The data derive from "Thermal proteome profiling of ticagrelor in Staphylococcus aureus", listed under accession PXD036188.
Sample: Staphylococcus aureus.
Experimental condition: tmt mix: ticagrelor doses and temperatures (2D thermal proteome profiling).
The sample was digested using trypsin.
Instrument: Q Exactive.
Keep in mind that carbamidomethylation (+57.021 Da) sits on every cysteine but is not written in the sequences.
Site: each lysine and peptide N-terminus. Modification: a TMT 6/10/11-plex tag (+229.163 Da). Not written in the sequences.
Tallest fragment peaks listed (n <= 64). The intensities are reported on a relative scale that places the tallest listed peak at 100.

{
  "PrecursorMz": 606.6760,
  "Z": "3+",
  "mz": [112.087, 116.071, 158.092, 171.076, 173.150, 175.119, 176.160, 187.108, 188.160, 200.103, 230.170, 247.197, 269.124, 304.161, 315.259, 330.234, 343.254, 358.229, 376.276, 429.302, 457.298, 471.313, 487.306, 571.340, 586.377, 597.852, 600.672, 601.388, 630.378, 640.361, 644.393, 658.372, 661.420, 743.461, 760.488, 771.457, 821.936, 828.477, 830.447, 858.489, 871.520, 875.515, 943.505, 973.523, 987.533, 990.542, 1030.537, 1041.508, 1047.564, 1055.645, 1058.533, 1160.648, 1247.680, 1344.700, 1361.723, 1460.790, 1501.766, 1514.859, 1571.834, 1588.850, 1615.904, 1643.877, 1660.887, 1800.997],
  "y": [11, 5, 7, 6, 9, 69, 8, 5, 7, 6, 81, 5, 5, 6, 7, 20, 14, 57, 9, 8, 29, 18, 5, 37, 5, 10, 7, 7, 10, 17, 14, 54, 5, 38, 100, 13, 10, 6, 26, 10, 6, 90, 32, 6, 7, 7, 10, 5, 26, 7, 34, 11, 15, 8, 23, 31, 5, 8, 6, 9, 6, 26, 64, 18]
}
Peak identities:
- 175.119: y1 +R
- 304.161: y2 +E
- 661.420: y3 +K
- 760.488: y4 +V
- 875.515: y5 +D
- 990.542: y6 +D
- 1047.564: y7 +G
- 1160.648: y8 +L
- 1247.680: y9 +S
- 1361.723: y10 +N
- 1460.790: y11 +V
- 358.229: b1 +Q
- 457.298: b2 +V
- 571.340: b3 +N
- 658.372: b4 +S
- 771.457: b5 +L
- 828.477: b6 +G
- 943.505: b7 +D
- 1058.533: b8 +D
- 1514.859: b10 +VK
- 158.092: y1-NH3
- 644.393: y3-NH3
- 743.461: y4-NH3
- 858.489: y5-NH3
- 973.523: y6-NH3
- 1030.537: y7-NH3
- 1344.700: y10-NH3
- 640.361: b4-H2O
- 1041.508: b8-NH3
- 330.234: a1
- 429.302: a2
- 630.378: a4
- 600.672: prec-H2O(3+)
- 487.306: int. KE
- 586.377: int. VKE
- 112.087: immonium R-NH3
- 230.170: whole tag
Shortlist:
#1 QVNSLGDDVKER: firm
Modified residues: only the fixed ones; Error: +0.7 ppm; Matched intensity: 75%; Bonds covered: 11 of 11; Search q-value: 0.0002; Stretches of unproven order: none